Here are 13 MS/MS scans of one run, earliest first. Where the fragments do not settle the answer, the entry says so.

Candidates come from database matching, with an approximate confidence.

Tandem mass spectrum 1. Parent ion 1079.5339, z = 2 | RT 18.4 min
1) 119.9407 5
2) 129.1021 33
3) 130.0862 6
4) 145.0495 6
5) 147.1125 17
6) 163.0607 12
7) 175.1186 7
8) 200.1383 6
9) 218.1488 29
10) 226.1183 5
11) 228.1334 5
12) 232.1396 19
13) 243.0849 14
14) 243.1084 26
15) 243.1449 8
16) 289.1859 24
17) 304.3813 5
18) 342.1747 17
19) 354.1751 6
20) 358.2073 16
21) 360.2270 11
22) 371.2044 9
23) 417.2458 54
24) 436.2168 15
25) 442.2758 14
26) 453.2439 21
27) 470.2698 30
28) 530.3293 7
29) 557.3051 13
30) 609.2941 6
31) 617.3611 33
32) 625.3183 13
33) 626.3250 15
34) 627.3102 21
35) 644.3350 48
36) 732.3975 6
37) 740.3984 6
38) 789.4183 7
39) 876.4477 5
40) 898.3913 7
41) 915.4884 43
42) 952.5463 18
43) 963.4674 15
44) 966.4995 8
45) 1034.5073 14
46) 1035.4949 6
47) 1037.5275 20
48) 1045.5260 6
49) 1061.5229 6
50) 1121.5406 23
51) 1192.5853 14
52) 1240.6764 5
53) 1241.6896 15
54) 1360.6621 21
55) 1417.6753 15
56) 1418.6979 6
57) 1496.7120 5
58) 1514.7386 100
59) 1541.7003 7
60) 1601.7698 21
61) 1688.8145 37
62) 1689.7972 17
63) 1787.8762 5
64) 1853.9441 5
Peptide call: KNQVSSPGPAASASSGDSIGAAAK (confidence 0.75)
Ions assigned: 147.1125 [y1], 218.1488 [y2], 289.1859 [y3], 360.2270 [y4], 417.2458 [y5], 530.3293 [y6], 617.3611 [y7], 732.3975 [y8], 789.4183 [y9], 876.4477 [y10], 963.4674 [y11], 1034.5073 [y12], 1121.5406 [y13], 1192.5853 [y14], 1360.6621 [y16], 1417.6753 [y17], 1514.7386 [y18], 1601.7698 [y19], 1688.8145 [y20], 1787.8762 [y21], 243.1449 [b2], 371.2044 [b3], 470.2698 [b4], 557.3051 [b5], 644.3350 [b6], 966.4995 [b10], 1037.5275 [b11], 1541.7003 [b17], 129.1021 [y1-18], 130.0862 [y1-17], 200.1383 [y2-18], 1496.7120 [y18-18], 226.1183 [b2-17], 354.1751 [b3-17], 453.2439 [b4-17], 626.3250 [b6-18], 627.3102 [b6-17], 442.2758 [a4], 228.1334 [QV internal], 243.1084 [NQ internal], 342.1747 [NQV internal]

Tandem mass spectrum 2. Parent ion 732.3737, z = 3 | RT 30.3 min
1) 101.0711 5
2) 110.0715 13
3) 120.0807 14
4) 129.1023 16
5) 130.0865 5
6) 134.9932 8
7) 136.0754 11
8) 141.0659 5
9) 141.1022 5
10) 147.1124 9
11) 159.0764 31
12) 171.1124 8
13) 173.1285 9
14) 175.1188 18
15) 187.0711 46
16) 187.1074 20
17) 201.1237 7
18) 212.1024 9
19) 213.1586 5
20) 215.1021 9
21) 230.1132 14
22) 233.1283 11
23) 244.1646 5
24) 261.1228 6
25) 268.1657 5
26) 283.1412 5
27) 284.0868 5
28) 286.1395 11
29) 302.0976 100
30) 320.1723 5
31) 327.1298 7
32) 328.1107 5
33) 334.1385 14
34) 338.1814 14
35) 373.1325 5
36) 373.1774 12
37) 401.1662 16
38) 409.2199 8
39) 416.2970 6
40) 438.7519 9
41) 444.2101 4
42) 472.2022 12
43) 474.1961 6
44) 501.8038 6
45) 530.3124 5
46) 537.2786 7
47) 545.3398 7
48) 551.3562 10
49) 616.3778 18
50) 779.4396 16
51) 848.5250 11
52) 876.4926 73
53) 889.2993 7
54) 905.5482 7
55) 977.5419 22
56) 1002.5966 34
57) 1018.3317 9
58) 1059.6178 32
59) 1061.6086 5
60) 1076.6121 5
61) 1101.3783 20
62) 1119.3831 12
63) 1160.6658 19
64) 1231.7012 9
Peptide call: DADVAFDASAAIGPGPTVTYKK selected as M+1 (confidence 0.90)
Ions assigned: 147.1124 [y1], 1160.6658 [y11], 1231.7012 [y12], 187.0711 [b2], 302.0976 [b3], 401.1662 [b4], 472.2022 [b5], 129.1023 [y1-18], 130.0865 [y1-17], 284.0868 [b3-18], 159.0764 [a2], 444.2101 [a5], 171.1124 [VA internal], 173.1285 [TV-28 internal], 187.1074 [DV-28 internal], 201.1237 [TV internal], 212.1024 [GPG internal], 215.1021 [DV internal], 230.1132 [ASA internal], 268.1657 [IGP internal], 286.1395 [ADV internal], 334.1385 [AFD internal], 120.0807 [F immonium], 136.0754 [Y immonium]

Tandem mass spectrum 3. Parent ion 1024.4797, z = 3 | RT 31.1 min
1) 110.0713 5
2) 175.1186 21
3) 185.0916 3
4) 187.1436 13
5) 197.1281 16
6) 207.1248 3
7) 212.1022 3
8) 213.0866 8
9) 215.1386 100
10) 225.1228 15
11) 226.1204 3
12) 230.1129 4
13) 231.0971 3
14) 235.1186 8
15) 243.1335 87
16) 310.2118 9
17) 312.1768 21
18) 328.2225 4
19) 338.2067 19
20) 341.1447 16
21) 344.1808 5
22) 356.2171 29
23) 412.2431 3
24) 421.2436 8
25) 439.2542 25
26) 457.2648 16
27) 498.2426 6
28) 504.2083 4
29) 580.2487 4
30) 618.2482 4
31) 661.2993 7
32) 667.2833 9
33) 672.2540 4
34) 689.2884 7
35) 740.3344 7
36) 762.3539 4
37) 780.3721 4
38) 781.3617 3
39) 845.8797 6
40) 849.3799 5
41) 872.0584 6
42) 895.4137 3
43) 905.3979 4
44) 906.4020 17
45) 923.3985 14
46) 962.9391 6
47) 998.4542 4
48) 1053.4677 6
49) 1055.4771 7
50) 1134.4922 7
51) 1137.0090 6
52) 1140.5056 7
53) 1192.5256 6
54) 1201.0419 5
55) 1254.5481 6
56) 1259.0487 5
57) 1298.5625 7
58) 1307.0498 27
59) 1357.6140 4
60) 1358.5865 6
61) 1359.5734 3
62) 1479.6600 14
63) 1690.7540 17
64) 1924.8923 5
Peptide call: ELLTPDQYNAPHPNPQNSFGSTYGEHR selected as M+2 (confidence 0.98)
Ions assigned: 175.1186 [y1], 312.1768 [y2], 498.2426 [y4], 661.2993 [y5], 762.3539 [y6], 849.3799 [y7], 906.4020 [y8], 1053.4677 [y9], 1140.5056 [y10], 1254.5481 [y11], 1479.6600 [y13], 740.3344 [y13(2+)], 1690.7540 [y15], 845.8797 [y15(2+)], 962.9391 [y17(2+)], 998.4542 [y18(2+)], 1055.4771 [y19(2+)], 1137.0090 [y20(2+)], 1201.0419 [y21(2+)], 1357.6140 [y24(2+)], 243.1335 [b2], 356.2171 [b3], 457.2648 [b4], 905.3979 [y16-18(2+)], 1192.5256 [y21-17(2+)], 1298.5625 [y23-17(2+)], 225.1228 [b2-18], 338.2067 [b3-18], 439.2542 [b4-18], 780.3721 [b7-17], 215.1386 [a2], 328.2225 [a3], 185.0916 [PD-28 internal], 207.1248 [PH-28 internal], 212.1022 [PN internal], 213.0866 [PD internal], 226.1204 [PQ internal], 235.1186 [PH internal], 341.1447 [PDQ internal], 504.2083 [PDQY internal], 618.2482 [PDQYN internal], 689.2884 [PDQYNA internal], 110.0713 [H immonium]

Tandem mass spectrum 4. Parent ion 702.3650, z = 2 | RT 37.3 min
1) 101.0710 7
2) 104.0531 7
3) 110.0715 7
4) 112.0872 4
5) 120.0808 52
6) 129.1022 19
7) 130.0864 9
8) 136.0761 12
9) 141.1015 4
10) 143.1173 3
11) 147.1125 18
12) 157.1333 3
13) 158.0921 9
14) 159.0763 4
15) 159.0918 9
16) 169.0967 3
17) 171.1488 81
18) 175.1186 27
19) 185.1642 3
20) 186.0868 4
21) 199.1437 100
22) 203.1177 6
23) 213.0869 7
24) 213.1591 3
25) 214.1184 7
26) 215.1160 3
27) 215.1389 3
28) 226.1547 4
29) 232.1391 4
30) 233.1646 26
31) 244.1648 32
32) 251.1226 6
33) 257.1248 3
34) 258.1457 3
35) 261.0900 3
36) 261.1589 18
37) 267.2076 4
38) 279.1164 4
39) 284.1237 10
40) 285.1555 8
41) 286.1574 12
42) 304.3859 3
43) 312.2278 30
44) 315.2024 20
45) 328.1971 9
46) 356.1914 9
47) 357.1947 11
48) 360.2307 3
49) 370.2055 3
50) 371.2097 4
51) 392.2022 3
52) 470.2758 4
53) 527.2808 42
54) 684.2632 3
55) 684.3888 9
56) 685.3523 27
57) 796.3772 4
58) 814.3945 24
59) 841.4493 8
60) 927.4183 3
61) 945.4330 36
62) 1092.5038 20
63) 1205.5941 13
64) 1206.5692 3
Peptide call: unknown

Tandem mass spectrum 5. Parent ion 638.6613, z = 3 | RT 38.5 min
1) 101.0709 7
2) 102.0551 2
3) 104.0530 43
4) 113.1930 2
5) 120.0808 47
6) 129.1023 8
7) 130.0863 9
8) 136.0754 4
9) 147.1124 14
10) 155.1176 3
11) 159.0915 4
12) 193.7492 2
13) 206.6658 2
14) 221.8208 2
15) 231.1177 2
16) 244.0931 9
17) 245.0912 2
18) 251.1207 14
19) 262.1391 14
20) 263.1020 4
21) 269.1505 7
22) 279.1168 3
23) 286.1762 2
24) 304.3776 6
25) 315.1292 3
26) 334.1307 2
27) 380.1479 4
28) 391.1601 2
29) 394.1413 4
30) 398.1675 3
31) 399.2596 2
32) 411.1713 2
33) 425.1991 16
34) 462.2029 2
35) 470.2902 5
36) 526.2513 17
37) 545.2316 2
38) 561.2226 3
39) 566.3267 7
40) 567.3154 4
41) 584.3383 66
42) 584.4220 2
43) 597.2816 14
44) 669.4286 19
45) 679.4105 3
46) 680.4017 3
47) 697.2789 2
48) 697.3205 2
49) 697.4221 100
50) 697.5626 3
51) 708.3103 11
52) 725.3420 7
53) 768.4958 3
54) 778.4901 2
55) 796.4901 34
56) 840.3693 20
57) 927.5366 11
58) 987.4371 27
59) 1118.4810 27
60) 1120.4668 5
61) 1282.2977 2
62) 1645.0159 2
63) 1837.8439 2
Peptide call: E[Methyl]K[Methyl]LANLVMFDQATYDK (confidence 0.90)
Ions assigned: 147.1124 [y1], 262.1391 [y2], 425.1991 [y3], 526.2513 [y4], 597.2816 [y5], 725.3420 [y6], 840.3693 [y7], 987.4371 [y8], 1118.4810 [y9], 286.1762 [b2], 399.2596 [b3], 470.2902 [b4], 584.3383 [b5], 697.4221 [b6], 796.4901 [b7], 927.5366 [b8], 129.1023 [y1-18], 130.0863 [y1-17], 708.3103 [y6-17], 269.1505 [b2-17], 566.3267 [b5-18], 567.3154 [b5-17], 679.4105 [b6-18], 680.4017 [b6-17], 778.4901 [b7-18], 669.4286 [a6], 768.4958 [a7], 231.1177 [VM internal], 244.0931 [DQ internal], 251.1207 [MF-28 internal], 263.1020 [FD internal], 279.1168 [MF internal], 315.1292 [DQA internal], 391.1601 [FDQ internal], 394.1413 [MFD internal], 101.0709 [Q immonium], 104.0530 [M immonium], 120.0808 [F immonium], 136.0754 [Y immonium]

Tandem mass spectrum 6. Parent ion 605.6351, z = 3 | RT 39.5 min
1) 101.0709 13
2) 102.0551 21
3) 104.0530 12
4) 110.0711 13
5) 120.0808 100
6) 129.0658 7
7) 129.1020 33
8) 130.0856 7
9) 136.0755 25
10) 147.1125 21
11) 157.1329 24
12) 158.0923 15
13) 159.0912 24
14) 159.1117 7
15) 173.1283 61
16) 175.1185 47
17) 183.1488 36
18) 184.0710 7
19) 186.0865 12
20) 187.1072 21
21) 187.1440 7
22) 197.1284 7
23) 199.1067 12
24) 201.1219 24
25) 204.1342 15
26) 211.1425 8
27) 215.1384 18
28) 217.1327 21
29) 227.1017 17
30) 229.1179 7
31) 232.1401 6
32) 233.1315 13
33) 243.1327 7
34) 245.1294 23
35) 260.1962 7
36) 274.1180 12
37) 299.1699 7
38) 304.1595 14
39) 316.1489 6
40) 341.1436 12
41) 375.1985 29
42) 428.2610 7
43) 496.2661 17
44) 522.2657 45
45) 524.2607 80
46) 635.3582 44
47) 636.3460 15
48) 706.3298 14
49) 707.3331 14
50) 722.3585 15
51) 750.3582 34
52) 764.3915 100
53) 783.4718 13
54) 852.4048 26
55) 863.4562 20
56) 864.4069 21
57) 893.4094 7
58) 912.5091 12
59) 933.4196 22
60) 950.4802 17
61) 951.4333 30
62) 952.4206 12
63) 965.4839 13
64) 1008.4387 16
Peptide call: RYGFPENSVELFAER selected as M+1 (confidence 0.99)
Ions assigned: 175.1185 [y1], 304.1595 [y2], 375.1985 [y3], 522.2657 [y4], 635.3582 [y5], 764.3915 [y6], 863.4562 [y7], 950.4802 [y8], 524.2607 [b4], 750.3582 [b6], 864.4069 [b7], 951.4333 [b8], 158.0923 [y1-17], 933.4196 [b8-18], 496.2661 [a4], 722.3585 [a6], 159.1117 [SV-28 internal], 187.1072 [SV internal], 199.1067 [PE-28 internal], 201.1219 [VE-28 internal], 215.1384 [EL-28 internal], 217.1327 [FP-28 internal], 227.1017 [PE internal], 229.1179 [VE internal], 243.1327 [EL internal], 245.1294 [FP internal], 316.1489 [SVE internal], 341.1436 [PEN internal], 102.0551 [E immonium], 120.0808 [F immonium], 136.0755 [Y immonium]

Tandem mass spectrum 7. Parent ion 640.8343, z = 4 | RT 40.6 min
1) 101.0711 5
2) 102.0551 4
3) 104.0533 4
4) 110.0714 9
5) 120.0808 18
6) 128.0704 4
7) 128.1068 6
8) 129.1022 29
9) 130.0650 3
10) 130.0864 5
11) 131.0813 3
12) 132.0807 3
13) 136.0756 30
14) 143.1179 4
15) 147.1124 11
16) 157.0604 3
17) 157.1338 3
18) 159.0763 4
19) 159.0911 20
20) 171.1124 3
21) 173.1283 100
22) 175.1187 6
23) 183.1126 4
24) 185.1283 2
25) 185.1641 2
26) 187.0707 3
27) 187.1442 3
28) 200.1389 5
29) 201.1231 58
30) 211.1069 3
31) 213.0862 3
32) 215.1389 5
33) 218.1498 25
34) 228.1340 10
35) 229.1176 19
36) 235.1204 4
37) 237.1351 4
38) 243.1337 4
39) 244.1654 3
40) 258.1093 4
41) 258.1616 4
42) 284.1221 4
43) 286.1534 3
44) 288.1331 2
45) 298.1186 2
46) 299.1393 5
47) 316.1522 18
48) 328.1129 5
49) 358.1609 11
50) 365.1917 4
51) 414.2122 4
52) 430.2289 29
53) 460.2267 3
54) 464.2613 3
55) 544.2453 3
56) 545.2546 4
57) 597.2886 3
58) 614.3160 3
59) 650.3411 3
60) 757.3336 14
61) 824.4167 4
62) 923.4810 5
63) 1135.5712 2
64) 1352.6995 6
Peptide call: SIDLEWVQVHPTGLVKPDDPDAK selected as M+1 (confidence 0.90)
Ions assigned: 147.1124 [y1], 218.1498 [y2], 430.2289 [y4], 545.2546 [y5], 757.3336 [y7], 1352.6995 [y13], 201.1231 [b2], 316.1522 [b3], 129.1022 [y1-18], 130.0864 [y1-17], 200.1389 [y2-18], 183.1126 [b2-18], 173.1283 [a2], 131.0813 [TG-28 internal], 143.1179 [GL-28 internal], 159.0763 [TG internal], 171.1124 [GL internal], 187.0707 [DA internal], 213.0862 [PD internal], 215.1389 [LE-28 internal], 228.1340 [VQ internal], 229.1176 [ID internal], 235.1204 [HP internal], 237.1351 [VH internal], 243.1337 [LE internal], 258.1616 [WV-28 internal], 284.1221 [PDA internal], 286.1534 [WV internal], 328.1129 [PDD internal], 358.1609 [DLE internal], 365.1917 [QVH internal], 414.2122 [WVQ internal], 464.2613 [VQVH internal], 101.0711 [Q immonium], 102.0551 [E immonium], 110.0714 [H immonium], 159.0911 [W immonium]

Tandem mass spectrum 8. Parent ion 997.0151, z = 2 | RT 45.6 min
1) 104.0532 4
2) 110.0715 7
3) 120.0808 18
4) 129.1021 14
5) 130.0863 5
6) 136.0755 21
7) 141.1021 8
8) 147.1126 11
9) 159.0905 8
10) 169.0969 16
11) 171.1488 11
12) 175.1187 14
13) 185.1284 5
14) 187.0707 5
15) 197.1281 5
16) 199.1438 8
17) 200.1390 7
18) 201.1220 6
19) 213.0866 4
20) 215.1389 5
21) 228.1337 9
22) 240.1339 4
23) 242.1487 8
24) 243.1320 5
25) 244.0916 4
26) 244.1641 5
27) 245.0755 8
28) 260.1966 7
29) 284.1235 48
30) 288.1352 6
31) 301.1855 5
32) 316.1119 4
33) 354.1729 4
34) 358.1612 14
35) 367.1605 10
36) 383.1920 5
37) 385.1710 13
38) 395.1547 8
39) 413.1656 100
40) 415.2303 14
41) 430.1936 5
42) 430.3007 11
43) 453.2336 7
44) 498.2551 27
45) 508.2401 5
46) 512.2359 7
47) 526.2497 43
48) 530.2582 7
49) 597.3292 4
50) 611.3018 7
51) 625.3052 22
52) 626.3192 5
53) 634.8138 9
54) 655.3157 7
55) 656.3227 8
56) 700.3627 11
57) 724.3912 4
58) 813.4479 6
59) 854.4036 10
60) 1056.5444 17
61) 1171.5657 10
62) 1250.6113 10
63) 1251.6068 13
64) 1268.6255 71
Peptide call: VVPADQ[Deamidated]IPDGWLGLDNGPK selected as M+1 (confidence 0.80); alternatively VVPADQIPDGWLGLDNGPK selected as M+2 (confidence 0.10)
The 1 Da shift has two readings: isotope or deamidation.
Ions assigned, taking the likeliest candidate: 147.1126 [y1], 244.1641 [y2], 301.1855 [y3], 415.2303 [y4], 530.2582 [y5], 700.3627 [y7], 813.4479 [y8], 1056.5444 [y10], 1171.5657 [y11], 1268.6255 [y12], 634.8138 [y12(2+)], 199.1438 [b2], 611.3018 [b6], 724.3912 [b7], 129.1021 [y1-18], 130.0863 [y1-17], 626.3192 [y6-17], 1250.6113 [y12-18], 1251.6068 [y12-17], 171.1488 [a2], 284.1235 [PAD internal], 316.1119 [ADQ[Deamidated] internal], 358.1612 [DQ[Deamidated]I internal], 383.1920 [VPAD internal], 413.1656 [PADQ[Deamidated] internal], 526.2497 [PADQ[Deamidated]I internal], 159.0905 [W immonium]

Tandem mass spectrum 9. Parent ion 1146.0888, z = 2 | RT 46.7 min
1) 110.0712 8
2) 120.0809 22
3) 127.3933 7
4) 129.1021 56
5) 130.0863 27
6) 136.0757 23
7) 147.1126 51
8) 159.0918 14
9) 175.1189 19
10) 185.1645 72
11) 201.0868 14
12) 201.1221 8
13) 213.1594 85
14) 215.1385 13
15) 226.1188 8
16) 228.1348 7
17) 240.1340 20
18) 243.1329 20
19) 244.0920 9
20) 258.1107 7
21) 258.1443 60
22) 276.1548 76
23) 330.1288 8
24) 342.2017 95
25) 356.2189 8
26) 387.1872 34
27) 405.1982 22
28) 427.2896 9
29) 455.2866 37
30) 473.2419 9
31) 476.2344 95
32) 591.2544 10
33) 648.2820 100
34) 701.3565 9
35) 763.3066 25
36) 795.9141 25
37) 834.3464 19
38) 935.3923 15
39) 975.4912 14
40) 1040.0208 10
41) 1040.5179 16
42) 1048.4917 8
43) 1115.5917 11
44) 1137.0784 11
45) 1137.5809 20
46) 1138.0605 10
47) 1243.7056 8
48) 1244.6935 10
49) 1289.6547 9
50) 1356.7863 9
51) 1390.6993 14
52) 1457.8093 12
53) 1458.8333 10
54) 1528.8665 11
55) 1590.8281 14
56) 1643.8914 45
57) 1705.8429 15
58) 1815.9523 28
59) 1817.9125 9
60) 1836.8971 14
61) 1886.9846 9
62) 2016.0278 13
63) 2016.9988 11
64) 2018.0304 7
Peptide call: no peptide assigned

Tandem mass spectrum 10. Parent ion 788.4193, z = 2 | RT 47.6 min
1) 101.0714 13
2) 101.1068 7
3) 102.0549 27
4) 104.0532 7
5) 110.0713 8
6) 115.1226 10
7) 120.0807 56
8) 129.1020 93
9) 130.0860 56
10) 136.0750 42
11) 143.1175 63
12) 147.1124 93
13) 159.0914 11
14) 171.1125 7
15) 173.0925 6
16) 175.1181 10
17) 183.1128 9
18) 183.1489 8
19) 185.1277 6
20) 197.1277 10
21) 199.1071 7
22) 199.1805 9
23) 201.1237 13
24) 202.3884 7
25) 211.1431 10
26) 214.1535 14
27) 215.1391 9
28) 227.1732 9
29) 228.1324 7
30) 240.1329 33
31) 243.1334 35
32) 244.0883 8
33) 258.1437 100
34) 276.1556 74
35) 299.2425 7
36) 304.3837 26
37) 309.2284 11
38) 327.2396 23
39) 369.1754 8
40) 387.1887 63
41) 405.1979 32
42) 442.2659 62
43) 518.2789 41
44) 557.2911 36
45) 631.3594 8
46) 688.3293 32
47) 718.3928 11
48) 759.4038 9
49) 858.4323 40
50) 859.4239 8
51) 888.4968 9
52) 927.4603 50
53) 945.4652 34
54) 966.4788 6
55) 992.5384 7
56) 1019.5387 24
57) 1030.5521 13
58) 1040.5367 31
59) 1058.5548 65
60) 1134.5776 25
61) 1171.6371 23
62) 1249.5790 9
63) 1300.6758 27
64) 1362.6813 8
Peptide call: K[Methyl]AIDDMVASLLEEK (confidence 0.90)
Ions assigned: 147.1124 [y1], 276.1556 [y2], 405.1979 [y3], 518.2789 [y4], 631.3594 [y5], 718.3928 [y6], 888.4968 [y8], 1019.5387 [y9], 1134.5776 [y10], 1249.5790 [y11], 1362.6813 [y12], 214.1535 [b2], 327.2396 [b3], 442.2659 [b4], 557.2911 [b5], 688.3293 [b6], 858.4323 [b8], 945.4652 [b9], 1058.5548 [b10], 1171.6371 [b11], 1300.6758 [b12], 129.1020 [y1-18], 130.0860 [y1-17], 258.1437 [y2-18], 387.1887 [y3-18], 197.1277 [b2-17], 309.2284 [b3-18], 927.4603 [b9-18], 1040.5367 [b10-18], 115.1226 [a1], 299.2425 [a3], 1030.5521 [a10], 143.1175 [VA-28 internal], 171.1125 [VA internal], 183.1128 [SL-18 internal], 185.1277 [AI internal], 199.1805 [LL-28 internal], 201.1237 [SL internal], 215.1391 [LE-28 internal], 227.1732 [LL internal], 243.1334 [LE internal], 101.1068 [K immonium], 102.0549 [E immonium], 104.0532 [M immonium]

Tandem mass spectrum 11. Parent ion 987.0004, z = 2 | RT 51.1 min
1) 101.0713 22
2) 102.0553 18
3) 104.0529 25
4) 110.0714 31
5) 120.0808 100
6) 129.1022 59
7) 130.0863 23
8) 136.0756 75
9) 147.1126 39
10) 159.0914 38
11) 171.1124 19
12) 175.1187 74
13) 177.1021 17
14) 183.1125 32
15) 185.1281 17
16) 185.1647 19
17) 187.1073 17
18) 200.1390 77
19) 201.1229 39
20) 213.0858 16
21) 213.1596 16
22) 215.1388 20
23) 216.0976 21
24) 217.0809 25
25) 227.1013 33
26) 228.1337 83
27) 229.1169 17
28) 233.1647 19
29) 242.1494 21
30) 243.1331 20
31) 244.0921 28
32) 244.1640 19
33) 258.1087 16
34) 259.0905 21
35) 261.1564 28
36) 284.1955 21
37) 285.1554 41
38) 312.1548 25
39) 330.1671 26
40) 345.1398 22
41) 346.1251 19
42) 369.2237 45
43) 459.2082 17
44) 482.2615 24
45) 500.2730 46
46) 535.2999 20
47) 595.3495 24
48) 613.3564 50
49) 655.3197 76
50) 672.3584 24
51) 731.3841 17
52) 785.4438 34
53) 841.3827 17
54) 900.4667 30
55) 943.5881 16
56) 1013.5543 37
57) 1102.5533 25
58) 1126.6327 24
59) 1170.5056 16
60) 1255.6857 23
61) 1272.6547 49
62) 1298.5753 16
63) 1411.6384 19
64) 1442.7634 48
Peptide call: TN[Deamidated]QSVGLGIEELSGAFPPR (confidence 0.60); alternatively TNQ[Deamidated]SVGLGIEELSGAFPPR (confidence 0.20)
Too few site-determining ions to place the modification firmly.
Ions assigned, taking the likeliest candidate: 175.1187 [y1], 369.2237 [y3], 731.3841 [y7], 1102.5533 [y10], 1272.6547 [y12], 1442.7634 [y14], 217.0809 [b2], 345.1398 [b3], 216.0976 [SGA internal], 228.1337 [GLG internal], 284.1955 [LGI internal], 312.1548 [ELS-18 internal], 330.1671 [ELS internal], 459.2082 [EELS internal], 101.0713 [Q immonium], 102.0553 [E immonium], 120.0808 [F immonium]

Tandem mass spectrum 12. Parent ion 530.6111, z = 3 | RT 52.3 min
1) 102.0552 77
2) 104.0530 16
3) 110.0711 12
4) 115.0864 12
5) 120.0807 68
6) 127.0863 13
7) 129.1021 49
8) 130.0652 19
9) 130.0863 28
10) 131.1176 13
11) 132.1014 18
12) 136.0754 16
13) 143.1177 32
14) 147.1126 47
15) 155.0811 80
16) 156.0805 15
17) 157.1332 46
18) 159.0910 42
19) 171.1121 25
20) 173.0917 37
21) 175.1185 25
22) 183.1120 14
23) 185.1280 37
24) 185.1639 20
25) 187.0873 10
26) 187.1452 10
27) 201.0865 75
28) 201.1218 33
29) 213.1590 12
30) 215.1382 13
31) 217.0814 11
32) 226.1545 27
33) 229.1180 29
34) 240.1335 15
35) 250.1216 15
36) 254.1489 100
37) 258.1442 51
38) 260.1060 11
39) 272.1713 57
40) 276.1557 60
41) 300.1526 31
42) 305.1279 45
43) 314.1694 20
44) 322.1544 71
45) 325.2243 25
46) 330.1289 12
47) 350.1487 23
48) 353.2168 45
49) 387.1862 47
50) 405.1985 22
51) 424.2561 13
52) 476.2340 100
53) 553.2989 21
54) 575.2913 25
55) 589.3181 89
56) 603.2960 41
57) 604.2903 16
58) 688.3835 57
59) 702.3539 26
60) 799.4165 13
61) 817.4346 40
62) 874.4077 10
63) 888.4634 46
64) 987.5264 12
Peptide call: no peptide assigned

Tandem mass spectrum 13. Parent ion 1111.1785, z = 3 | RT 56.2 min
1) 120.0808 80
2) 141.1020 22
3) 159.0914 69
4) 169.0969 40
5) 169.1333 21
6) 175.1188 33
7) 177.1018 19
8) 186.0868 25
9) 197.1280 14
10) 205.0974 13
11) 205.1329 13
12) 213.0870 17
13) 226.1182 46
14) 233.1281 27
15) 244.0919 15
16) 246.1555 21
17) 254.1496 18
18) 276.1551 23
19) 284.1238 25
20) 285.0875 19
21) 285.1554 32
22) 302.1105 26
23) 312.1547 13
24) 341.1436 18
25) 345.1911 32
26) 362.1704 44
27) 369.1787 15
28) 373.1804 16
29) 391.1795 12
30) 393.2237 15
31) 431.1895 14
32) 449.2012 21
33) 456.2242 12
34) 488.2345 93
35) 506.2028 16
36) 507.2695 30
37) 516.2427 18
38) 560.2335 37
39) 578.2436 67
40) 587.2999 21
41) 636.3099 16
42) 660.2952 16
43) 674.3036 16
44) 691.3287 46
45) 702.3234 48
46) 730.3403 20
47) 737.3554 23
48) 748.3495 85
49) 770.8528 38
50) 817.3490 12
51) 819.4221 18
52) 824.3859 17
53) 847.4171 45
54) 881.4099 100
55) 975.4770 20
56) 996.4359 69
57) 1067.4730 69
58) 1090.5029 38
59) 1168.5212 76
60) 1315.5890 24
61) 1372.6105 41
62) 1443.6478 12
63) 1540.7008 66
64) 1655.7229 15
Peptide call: AFE[Methyl]SELGVQDPVGFWDPAGFTADGSTENFAR (confidence 0.65)
Ions assigned: 175.1188 [y1], 246.1555 [y2], 393.2237 [y3], 507.2695 [y4], 636.3099 [y5], 737.3554 [y6], 369.1787 [y6(2+)], 824.3859 [y7], 881.4099 [y8], 996.4359 [y9], 1067.4730 [y10], 1168.5212 [y11], 1315.5890 [y12], 1372.6105 [y13], 1443.6478 [y14], 1540.7008 [y15], 770.8528 [y15(2+)], 1655.7229 [y16], 362.1704 [b3], 449.2012 [b4], 578.2436 [b5], 691.3287 [b6], 748.3495 [b7], 847.4171 [b8], 975.4770 [b9], 1090.5029 [b10], 431.1895 [b4-18], 560.2335 [b5-18], 730.3403 [b7-18], 819.4221 [a8], 141.1020 [PA-28 internal], 169.0969 [PA internal], 169.1333 [PV-28 internal], 177.1018 [GF-28 internal], 197.1280 [PV internal], 205.0974 [GF internal], 213.0870 [DP internal], 226.1182 [PAG internal], 244.0919 [QD internal], 254.1496 [PVG internal], 284.1238 [DPA internal], 285.1554 [GVQ internal], 302.1105 [WD internal], 312.1547 [DPV internal], 341.1436 [QDP internal], 506.2028 [GFWD internal], 587.2999 [PVGFW internal], 702.3234 [PVGFWD internal], 120.0808 [F immonium], 159.0914 [W immonium]

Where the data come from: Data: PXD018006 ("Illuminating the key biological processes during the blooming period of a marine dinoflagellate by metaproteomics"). The sample derives from Prorocentrum donghaiense. Conditions of this sample: material: cells (field phytoplankton); setting: coastal sea, dinoflagellate bloom area; extract: tryptic peptides, high-pH reversed-phase fraction. The protease used was trypsin. Fragmentation by HCD; spectra measured on Q Exactive HF.